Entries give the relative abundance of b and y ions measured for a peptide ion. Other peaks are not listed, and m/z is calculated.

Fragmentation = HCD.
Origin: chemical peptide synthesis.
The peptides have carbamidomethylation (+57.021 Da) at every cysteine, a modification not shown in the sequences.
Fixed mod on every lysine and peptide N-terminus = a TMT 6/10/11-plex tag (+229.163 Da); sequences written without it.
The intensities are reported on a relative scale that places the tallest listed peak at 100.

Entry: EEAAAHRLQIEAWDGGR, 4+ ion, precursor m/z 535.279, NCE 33
175.119	8	y1
202.598	2	y4++
232.140	3	y2
289.162	73	y3
295.638	9	y5++
331.156	2	y6++
332.180	4	b7+++
359.213	5	b1
369.875	2	b8+++
404.189	78	y4
412.561	79	b9+++
419.716	3	b6++
450.256	20	b10+++
479.916	5	y12+++
488.255	23	b2
493.270	64	b11+++
497.767	13	b7++
503.595	2	y13+++
516.949	25	b12+++
527.274	2	y14+++
550.953	3	y15+++
554.309	13	b8++
559.292	28	b3
578.976	4	b13+++
590.268	61	y5
617.318	5	b14+++
618.338	100	b9++
630.330	23	b4
650.841	10	y11++
661.305	56	y6
674.880	37	b10++
701.367	11	b5
719.371	27	y12++
739.402	95	b11++
754.889	21	y13++
774.920	81	b12++
790.348	20	y7
903.432	4	y8

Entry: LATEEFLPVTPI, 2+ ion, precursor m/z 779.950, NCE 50
132.102	2	y1
229.155	100	y2
330.202	5	y3
343.254	55	b1
414.291	44	b2
515.339	33	b3
644.382	67	b4
773.424	86	b5
920.493	15	b6
1033.577	1	b7

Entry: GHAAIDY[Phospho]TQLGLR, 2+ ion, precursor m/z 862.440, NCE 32
175.119	96	y1
287.192	61	b1
288.203	15	y2
345.224	50	y3
397.722	6	b6++
424.251	90	b2
458.309	22	y4
495.288	95	b3
519.236	13	b7++
566.325	72	b4
569.760	9	b8++
586.367	9	y5
633.789	33	b9++
679.409	44	b5
687.415	10	y6
690.332	14	b10++
718.842	14	b11++
719.348	32	y12++
775.384	5	b12++
794.436	100	b6
930.444	91	y7
1037.465	6	b7
1045.471	33	y8
1138.513	6	b8
1158.555	29	y9
1229.593	47	y10
1266.572	14	b9
1300.630	38	y11
1379.656	14	b10
1436.677	6	b11
1437.689	18	y12
1549.761	18	b12

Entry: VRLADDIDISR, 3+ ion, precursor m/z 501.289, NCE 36
175.119	50	y1
243.174	9	b2++
262.151	5	y2
329.239	4	b1
335.234	3	b4++
375.235	45	y3
392.748	46	b5++
450.261	65	b6++
490.262	27	y4
506.803	6	b7++
564.317	100	b8++
603.346	25	y5
620.859	8	b9++
664.375	12	b10++
718.373	20	y6
833.400	6	y7
899.515	2	b6
904.437	3	y8
1017.521	2	y9
1127.626	4	b8